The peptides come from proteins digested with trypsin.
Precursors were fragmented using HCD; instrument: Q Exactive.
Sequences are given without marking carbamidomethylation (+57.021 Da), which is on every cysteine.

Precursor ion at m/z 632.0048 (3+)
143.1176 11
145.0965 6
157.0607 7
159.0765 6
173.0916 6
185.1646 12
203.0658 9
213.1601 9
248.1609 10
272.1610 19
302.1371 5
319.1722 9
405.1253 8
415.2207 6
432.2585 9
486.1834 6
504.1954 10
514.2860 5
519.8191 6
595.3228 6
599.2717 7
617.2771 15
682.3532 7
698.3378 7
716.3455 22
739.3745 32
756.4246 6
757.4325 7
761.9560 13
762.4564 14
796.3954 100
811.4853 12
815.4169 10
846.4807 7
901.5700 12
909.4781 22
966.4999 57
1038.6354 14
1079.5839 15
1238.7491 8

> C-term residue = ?
Arginine, R.

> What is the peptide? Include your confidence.
SDSDVLVVIGIGGSYLGSR (near certain)

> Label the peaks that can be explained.
796.3954 = y8; 966.4999 = y10; 739.3745 = y7; 716.3455 = b7; 909.4781 = y9; 617.2771 = b6; 1079.5839 = y11; 185.1646 = int. VL-CO; 504.1954 = b5; 815.4169 = b8; 432.2585 = y4; 213.1601 = int. VL; 319.1722 = y3; 203.0658 = b2; 405.1253 = b4; 682.3532 = y6; 599.2717 = b6-H2O; 698.3378 = b7-H2O; 486.1834 = b5-H2O; 415.2207 = int. SDVL; 595.3228 = y5; 302.1371 = int. SDV
Another precursor seems to contribute: TGLVGGAVSIHGGIILSITK/3 at m/z 631.71, with 159.0765 = b2; 248.1609 = y2; 272.1610 = b3; 901.5700 = y9; 1038.6354 = y10; 1238.7491 = y12